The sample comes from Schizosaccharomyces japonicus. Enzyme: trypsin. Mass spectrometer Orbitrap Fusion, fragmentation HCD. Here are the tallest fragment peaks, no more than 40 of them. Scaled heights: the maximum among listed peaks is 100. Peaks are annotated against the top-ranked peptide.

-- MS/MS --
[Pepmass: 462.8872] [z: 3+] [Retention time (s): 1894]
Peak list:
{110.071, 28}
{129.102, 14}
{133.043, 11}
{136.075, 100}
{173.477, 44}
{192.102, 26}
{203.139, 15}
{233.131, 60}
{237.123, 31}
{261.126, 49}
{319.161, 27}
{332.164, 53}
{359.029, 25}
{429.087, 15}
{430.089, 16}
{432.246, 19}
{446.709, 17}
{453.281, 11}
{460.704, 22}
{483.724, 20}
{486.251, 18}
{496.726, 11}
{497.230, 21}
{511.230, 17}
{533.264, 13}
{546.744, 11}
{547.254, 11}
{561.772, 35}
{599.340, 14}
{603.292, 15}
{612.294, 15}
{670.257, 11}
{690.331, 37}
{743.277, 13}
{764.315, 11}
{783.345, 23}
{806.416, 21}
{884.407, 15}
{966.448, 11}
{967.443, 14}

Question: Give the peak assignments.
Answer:
* 203.139 = y2
* 453.281 = y4
* 806.416 = y7
* 966.448 = y8
* 483.724 = y8 2+
* 533.264 = y9 2+
* 561.772 = y10 2+
* 612.294 = y11 2+
* 603.292 = y11-H2O 2+
* 237.123 = a2
* 110.071 = imm H
* 133.043 = imm C(cam)
* 136.075 = imm Y
* 967.443 = y8 iso1

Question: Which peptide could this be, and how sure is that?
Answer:
1. YTGVC(+57.02)HTDLHAL - very high, 99%

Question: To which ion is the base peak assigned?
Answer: The peak at m/z 136.075 is imm Y: the immonium ion of tyrosine.

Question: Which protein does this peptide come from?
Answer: alcohol dehydrogenase (SJAG_01414, B6K422), residues 42 to 53.